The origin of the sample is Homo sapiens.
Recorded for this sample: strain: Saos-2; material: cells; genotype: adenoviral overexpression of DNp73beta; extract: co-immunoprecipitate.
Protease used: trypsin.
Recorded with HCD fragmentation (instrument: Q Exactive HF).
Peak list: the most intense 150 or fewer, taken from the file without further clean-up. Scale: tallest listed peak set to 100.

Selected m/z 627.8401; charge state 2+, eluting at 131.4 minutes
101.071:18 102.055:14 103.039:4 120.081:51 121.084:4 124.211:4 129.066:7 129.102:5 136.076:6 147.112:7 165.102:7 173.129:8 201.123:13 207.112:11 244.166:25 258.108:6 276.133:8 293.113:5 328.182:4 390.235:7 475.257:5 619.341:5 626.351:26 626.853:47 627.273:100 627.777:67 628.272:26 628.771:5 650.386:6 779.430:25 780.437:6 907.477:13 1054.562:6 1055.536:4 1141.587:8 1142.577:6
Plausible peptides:
1. ISFQEFLTAAK (confidence 0.99)
Modifications: none | Calculated monoisotopic mass: 1253.6656 Da | Matched intensity: 34% | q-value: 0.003 | Observed mass: 1253.666 Da | Cleavage: one end was not made by the enzyme | Order not shown by the fragments: F3-Q4, F6-L7, T8-A10
Peak assignments: 101.071 = imm(Q); 102.055 = imm(E); 120.081 = imm(F); 121.084 = imm(F) 13C; 129.102 = y1-H2O; 147.112 = y1; 173.129 = a2; 201.123 = b2; 258.108 = int(QE); 276.133 = int(FQ); 390.235 = y4; 650.386 = y6; 779.430 = y7; 780.437 = y7 13C; 1054.562 = y9; 1141.587 = y10